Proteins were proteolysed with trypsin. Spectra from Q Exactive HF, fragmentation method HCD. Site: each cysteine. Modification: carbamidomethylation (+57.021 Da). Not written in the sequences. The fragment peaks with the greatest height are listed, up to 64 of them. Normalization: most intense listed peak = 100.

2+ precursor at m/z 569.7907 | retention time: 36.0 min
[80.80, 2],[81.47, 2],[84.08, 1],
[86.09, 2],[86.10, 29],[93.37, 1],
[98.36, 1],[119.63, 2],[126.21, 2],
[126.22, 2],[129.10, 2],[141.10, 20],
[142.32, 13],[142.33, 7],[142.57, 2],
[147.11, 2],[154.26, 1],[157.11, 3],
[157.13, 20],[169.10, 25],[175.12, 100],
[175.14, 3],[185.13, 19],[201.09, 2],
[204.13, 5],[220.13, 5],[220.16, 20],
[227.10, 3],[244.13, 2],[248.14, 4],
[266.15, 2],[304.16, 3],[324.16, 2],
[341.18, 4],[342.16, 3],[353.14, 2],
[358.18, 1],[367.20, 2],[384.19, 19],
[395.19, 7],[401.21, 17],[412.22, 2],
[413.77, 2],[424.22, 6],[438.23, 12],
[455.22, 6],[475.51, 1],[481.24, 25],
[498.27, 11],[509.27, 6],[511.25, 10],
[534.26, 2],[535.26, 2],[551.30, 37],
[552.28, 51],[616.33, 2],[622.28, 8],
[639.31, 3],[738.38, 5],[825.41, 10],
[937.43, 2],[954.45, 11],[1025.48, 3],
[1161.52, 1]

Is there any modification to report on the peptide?
No modifications to list.

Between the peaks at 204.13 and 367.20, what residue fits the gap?
A gap of 163.07 fits tyrosine (Y), residue mass 163.06.

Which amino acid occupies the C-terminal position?
K, lysine.

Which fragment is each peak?
147.11 = y1, 204.13 = y2, 367.20 = y3, 424.22 = y4, 511.25 = y5, 639.31 = y6, 738.38 = y7, 825.41 = y8, 954.45 = y9, 185.13 = b2, 129.10 = y1-H2O, 622.28 = y6-NH3, 937.43 = y9-NH3, 157.13 = a2, 84.08 = immonium K-NH3, 86.10 = immonium L/I

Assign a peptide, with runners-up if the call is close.
LAESVQSGYGK, probability 99%

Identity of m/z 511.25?
At m/z 511.25 the ion is y5, which denotes the last 5 residues (SGYGK), charge 1+.